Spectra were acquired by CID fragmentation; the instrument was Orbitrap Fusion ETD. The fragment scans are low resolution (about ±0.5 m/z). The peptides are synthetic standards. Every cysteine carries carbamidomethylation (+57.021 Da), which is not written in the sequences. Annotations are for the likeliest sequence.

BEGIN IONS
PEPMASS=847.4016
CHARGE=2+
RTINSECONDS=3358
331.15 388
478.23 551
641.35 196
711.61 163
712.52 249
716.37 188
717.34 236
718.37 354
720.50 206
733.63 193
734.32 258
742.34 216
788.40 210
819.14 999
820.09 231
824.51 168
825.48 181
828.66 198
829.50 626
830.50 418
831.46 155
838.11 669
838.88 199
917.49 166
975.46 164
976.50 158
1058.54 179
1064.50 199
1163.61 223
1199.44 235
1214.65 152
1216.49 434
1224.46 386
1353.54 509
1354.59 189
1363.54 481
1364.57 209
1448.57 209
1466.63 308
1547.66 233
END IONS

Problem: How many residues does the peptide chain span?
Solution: A total of 13 residues.

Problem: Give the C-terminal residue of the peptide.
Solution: Lysine, written K.

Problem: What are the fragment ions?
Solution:
ion	m/z
y_3 +PSK	331.15
y_4 +F	478.23
y_5 +Y	641.35
y_6 +F	788.40
y_7 +E	917.49
y_8 +F	1064.50
y_9 +C	1224.46
y_10 +E	1353.54
y_11 +L	1466.63
y_11²⁺	734.32
b_9	1216.49
b_10 +F	1363.54
b_12 +PS	1547.66
y_11-H2O	1448.57
b_9-NH3	1199.44
p-H2O²⁺	838.11
y_10+i	1354.59
b_10+i	1364.57

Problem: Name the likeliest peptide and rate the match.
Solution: NLLECFEFYFPSK (confidence 99%)

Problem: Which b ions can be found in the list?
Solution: b9, b10 and b12.